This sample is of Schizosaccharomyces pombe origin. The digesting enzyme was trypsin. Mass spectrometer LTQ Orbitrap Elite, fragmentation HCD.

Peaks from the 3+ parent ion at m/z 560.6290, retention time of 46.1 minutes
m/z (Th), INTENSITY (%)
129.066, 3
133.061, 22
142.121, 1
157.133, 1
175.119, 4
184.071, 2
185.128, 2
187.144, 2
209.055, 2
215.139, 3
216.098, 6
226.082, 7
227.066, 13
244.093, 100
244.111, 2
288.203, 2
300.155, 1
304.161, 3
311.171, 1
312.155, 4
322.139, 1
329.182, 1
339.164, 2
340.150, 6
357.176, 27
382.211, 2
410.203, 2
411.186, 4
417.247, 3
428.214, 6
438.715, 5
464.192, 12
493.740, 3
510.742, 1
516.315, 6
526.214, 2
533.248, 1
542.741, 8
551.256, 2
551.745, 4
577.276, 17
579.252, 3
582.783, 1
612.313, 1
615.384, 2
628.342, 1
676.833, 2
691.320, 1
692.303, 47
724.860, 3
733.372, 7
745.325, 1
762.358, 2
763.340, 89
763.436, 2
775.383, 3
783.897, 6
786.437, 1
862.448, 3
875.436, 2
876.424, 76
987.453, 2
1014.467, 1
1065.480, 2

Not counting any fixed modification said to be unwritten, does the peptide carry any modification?
No.

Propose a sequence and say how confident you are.
LTIEHDGQGNVVELR (99%)

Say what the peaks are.
175.119 -> y1; 187.144 -> a2; 215.139 -> b2; 288.203 -> y2; 417.247 -> y3; 438.715 -> b8-H2O(2+); 516.315 -> y4; 533.248 -> b10(2+); 582.783 -> b11(2+); 612.313 -> y11(2+); 615.384 -> y5; 676.833 -> y12(2+); 724.860 -> y13-NH3(2+); 733.372 -> y13(2+); 775.383 -> y14-NH3(2+); 783.897 -> y14(2+); 786.437 -> y7; 876.424 -> b8-H2O; 1065.480 -> b10